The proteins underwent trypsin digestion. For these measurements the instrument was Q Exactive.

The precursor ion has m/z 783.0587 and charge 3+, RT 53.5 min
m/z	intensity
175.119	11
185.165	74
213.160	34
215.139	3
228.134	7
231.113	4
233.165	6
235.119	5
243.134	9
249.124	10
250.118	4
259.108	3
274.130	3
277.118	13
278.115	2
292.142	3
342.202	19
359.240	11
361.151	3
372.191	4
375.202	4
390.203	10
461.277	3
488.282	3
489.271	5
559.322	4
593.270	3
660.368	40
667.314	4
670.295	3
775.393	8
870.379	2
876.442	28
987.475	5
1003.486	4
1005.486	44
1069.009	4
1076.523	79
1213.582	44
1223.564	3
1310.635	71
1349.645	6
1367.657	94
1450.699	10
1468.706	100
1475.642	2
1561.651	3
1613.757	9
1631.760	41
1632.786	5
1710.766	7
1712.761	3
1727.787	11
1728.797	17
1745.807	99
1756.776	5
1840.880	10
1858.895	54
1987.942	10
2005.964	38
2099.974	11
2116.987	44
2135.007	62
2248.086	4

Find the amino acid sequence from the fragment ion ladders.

Precursor at m/z 783.0587 and 3+, hence neutral mass 2346.154 Da.

y series from the C-terminal end, starting value H2O + H+ (19.018):
y1 175.119: +156.101 = R
y3 359.240: +184.121 = possibly A + L/I
y4 488.282: +129.042 = E
y5 559.322: +71.040 = A
y6 660.368: +101.046 = T
y7 775.393: +115.025 = D
y8 876.442: +101.049 = T
y9 1005.486: +129.044 = E
y10 1076.523: +71.037 = A
y11 1213.582: +137.059 = H
y12 1310.635: +97.053 = P
y13 1367.657: +57.022 = G
y14 1468.706: +101.049 = T
y15 1631.760: +163.054 = Y
y16 1745.807: +114.047 = N
y17 1858.895: +113.088 = L/I
y18 2005.964: +147.069 = F
y19 2135.007: +129.043 = E
y20 2248.086: +113.079 = L/I
Taking the last y ion from MH+ leaves 99.08 = V

b-ion ladder, read starting at the N-terminus, from a single proton (1.007):
b2 213.160: +212.153 = possibly L/I + V
b3 342.202: +129.042 = E
b4 489.271: +147.069 = F

From these steps alone: VLEFLNYTGPHAETDTAE[184.121]R. Mass does not tell L from I, so L stands for either.

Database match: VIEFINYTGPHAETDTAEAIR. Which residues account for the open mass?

The gap of 184.121 is AI, calculated 184.121.
The whole peptide comes to 2346.149 Da, against 2346.154 measured.

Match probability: 99%
Fragment matches: y_1 (175.12) | a_2 (185.17) | b_2 (213.16) | int(IE-28) (215.14) | int(IN) (228.13) | int(PH) (235.12) | int(IE) (243.13) | int(EF-28) (249.12) | int(NY-28) (250.12) | int(EF-18) (259.11) | int(EF) (277.12) | int(NY) (278.12) | int(GPH) (292.14) | b_3 (342.20) | y_3 (359.24) | int(IEF-18) (372.19) | int(FIN) (375.20) | int(IEF) (390.20) | a_4 (461.28) | y_4 (488.28) | b_4 (489.27) | y_5 (559.32) | y_6 (660.37) | y_7 (775.39) | y_8 (876.44) | y_9-18 (987.48) | y_18^2 (1003.49) | y_9 (1005.49) | y_10 (1076.52) | y_11 (1213.58) | y_12 (1310.64) | y_13-18 (1349.65) | y_13 (1367.66) | y_14-18 (1450.70) | y_14 (1468.71) | y_15-18 (1613.76) | y_15 (1631.76) | y_16-18 (1727.79) | y_16-17 (1728.80) | y_16 (1745.81) | y_17-18 (1840.88) | y_17 (1858.90) | y_18-18 (1987.94) | y_18 (2005.96) | y_19-18 (2116.99) | y_19 (2135.01) | y_20 (2248.09)